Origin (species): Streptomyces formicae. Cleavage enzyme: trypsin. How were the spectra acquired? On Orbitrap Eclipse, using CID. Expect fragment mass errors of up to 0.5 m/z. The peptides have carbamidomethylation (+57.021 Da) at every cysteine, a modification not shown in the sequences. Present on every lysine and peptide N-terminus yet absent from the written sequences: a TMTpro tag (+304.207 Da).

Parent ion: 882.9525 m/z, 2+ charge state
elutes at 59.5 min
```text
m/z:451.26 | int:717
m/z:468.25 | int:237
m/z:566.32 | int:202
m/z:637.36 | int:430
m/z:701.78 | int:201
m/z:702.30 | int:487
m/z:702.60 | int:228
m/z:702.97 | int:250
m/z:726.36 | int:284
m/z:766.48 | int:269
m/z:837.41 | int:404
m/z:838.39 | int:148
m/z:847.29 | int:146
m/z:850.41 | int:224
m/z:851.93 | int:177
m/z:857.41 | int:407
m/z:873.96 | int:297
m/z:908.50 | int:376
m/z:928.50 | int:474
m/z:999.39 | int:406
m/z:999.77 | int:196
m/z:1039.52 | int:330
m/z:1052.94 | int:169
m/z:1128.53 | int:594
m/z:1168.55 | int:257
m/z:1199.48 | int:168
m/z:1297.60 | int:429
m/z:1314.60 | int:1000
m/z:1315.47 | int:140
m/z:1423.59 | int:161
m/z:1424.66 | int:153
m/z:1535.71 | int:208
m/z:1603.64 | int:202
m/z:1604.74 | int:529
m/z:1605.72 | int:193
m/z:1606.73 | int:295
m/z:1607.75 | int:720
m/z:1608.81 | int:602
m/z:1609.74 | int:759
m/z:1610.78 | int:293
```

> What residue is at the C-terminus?
Lysine, K.

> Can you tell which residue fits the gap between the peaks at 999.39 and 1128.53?
Delta = 129.14; match: glutamate (E) (residue mass 129.04).

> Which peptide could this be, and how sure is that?
YEEMAAEADK
Est. probability: 99%
Other candidates: none

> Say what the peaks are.
451.26: y1, 566.32: y2, 637.36: y3, 766.48: y4, 837.41: y5, 908.50: y6, 1039.52: y7, 1168.55: y8, 1297.60: y9, 468.25: b1, 726.36: b3, 857.41: b4, 928.50: b5, 999.39: b6, 1128.53: b7, 1199.48: b8, 1314.60: b9, 873.96: p-H2O 2+, 838.39: y5 13C, 1315.47: b9 13C

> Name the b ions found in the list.
b1, b3, b4, b5, b6, b7, b8 and b9.

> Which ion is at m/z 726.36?
m/z 726.36 is b3: the first 3 residues (YEE), charge 1+.

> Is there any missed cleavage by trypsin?
Zero missed sites.